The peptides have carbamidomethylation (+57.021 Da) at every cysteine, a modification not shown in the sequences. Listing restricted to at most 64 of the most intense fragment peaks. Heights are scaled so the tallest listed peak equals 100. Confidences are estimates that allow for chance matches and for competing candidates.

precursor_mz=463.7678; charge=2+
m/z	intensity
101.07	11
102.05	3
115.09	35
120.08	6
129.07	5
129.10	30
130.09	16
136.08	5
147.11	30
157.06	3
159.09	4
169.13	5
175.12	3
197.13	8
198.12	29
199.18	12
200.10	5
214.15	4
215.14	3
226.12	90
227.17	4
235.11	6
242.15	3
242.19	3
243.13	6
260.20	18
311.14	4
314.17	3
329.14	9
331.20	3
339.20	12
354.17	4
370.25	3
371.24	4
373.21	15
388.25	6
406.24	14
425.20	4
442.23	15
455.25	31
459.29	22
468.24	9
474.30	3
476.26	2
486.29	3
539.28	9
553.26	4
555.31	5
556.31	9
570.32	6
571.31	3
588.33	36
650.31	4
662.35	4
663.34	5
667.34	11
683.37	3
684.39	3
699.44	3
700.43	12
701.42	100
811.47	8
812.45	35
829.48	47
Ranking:
* PQLEQALK - 70%
* something else - 30%
Neutral mass: 925.521 Da
Ions assigned: 701.42: y6, 226.12: b2, 829.48: y7, 588.33: y5, 812.45: y7-NH3, 455.25: prec-NH3++, 129.10: y1-H2O, 147.11: y1, 198.12: a2, 459.29: y4, 260.20: y2, 130.09: y1-NH3, 442.23: internal-LEQA, 406.24: y7-H2O++, 339.20: b3, 667.34: b6, 101.07: immonium Q, 468.24: b4, 329.14: internal-EQA, 811.47: y7-H2O, 570.32: y5-H2O, 243.13: internal-LE, 200.10: internal-QA, 311.14: internal-EQA-H2O, 650.31: b6-NH3, 214.15: internal-QL-CO, 242.15: internal-QL, 242.19: y2-H2O, 571.31: y5-NH3, 102.05: immonium E, 215.14: internal-LE-CO, 684.39: y6-NH3

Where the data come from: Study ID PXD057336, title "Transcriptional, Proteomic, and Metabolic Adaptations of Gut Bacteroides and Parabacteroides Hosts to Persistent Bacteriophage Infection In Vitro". Protein cleavage by trypsin. MS2 spectra: HCD, acquired on Orbitrap Exploris 480.